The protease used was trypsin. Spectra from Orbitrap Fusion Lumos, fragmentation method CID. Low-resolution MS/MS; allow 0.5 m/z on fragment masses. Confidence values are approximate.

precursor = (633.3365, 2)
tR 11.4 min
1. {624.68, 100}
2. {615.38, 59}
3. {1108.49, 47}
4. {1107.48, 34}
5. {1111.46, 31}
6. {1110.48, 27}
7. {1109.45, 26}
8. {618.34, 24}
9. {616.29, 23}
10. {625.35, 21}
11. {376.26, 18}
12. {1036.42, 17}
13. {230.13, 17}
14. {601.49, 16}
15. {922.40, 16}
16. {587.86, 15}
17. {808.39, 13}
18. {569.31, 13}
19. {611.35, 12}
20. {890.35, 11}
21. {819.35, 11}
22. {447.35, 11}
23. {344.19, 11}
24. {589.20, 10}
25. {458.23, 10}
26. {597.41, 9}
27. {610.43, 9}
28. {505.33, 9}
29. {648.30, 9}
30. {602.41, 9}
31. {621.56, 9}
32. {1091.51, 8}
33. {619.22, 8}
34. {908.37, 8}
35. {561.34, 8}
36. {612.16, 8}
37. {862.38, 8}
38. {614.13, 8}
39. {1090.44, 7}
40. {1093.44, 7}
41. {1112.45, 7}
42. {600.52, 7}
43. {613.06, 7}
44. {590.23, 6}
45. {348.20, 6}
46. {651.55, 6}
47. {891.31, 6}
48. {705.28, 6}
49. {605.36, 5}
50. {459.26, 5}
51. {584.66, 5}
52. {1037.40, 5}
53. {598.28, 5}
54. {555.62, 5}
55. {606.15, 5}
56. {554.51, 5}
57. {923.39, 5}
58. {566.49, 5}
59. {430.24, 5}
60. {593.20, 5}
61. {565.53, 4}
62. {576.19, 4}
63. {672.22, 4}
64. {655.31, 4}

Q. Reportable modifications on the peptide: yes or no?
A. Yes (a TMT 6/10/11-plex tag on the N-terminus, carbamidomethylation on C3 and a TMT 6/10/11-plex tag on K7).

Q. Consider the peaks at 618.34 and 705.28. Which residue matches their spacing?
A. The gap equals 86.94 and corresponds to serine (S), which has a residue mass of 87.03.

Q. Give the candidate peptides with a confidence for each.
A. [TMT6plex]-NNC[Carbamidomethyl]SNAK[TMT6plex] (prob. 99%)

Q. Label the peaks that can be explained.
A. 344.19 = b1 | 376.26 = y1 | 447.35 = y2 | 458.23 = b2 | 561.34 = y3 | 618.34 = b3 | 619.22 = b3 M+1 | 624.68 = precursor-H2O(2+) | 648.30 = y4 | 705.28 = b4 | 808.39 = y5 | 819.35 = b5 | 862.38 = a6 | 890.35 = b6 | 891.31 = b6 M+1 | 922.40 = y6 | 923.39 = y6 M+1